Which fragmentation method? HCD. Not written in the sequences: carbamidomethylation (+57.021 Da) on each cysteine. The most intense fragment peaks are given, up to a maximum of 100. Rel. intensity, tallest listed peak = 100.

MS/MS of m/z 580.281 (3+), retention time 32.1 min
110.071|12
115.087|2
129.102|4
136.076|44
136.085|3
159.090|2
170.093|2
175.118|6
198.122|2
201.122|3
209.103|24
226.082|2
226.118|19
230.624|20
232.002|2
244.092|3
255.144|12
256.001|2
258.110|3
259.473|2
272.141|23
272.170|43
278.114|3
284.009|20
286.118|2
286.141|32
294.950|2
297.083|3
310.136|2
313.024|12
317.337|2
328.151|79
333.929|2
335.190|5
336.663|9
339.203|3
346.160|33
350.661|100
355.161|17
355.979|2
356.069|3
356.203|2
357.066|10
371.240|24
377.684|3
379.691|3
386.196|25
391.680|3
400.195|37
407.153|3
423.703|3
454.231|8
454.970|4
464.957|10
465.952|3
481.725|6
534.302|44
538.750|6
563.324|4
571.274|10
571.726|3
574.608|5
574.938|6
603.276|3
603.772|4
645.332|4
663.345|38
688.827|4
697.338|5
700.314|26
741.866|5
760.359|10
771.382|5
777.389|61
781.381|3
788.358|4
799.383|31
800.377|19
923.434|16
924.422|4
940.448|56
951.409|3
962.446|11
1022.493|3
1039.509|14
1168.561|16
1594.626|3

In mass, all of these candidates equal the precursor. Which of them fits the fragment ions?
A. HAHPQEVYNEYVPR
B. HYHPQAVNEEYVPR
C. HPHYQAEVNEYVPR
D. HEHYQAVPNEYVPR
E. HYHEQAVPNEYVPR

A, namely HAHPQEVYNEYVPR. b and y ion matches: 22 for A, 7 for B, 10 for C, 10 for D and 10 for E.

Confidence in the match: 99%
Ion assignments: 350.661 b6++ | 328.151 b3-H2O+ | 777.389 y6+ | 940.448 y7+ | 136.076 immonium Y | 534.302 y4+ | 272.170 y2+ | 663.345 y5+ | 400.195 b7++ | 346.160 b3+ | 286.141 b5++ | 799.383 b7+ | 700.314 b6+ | 209.103 b2+ | 371.240 y3+ | 226.118 int. PQ | 355.161 int. PQE | 923.434 y7-NH3+ | 1168.561 y9+ | 1039.509 y8+ | 255.144 y2-NH3+ | 110.071 immonium H | 962.446 b8+ | 571.274 b5+ | 760.359 y6-NH3+ | 454.231 int. PQEV | 481.725 b8++ | 175.118 y1+ | 538.750 b9++ | 574.938 precursor-NH3+++ M+1 | 697.338 y11++ | 574.608 precursor-NH3+++ | 645.332 y5-H2O+ | 688.827 y11-NH3++ | 603.772 b10++ M+1 | 407.153 int. YNE | 244.092 int. NE | 781.381 b7-H2O+ | 1022.493 y8-NH3+ | 603.276 b10++ | 278.114 int. YN | 391.680 b7-NH3++ | 258.110 int. QE | 198.122 int. PQ-CO | 226.082 int. NE-H2O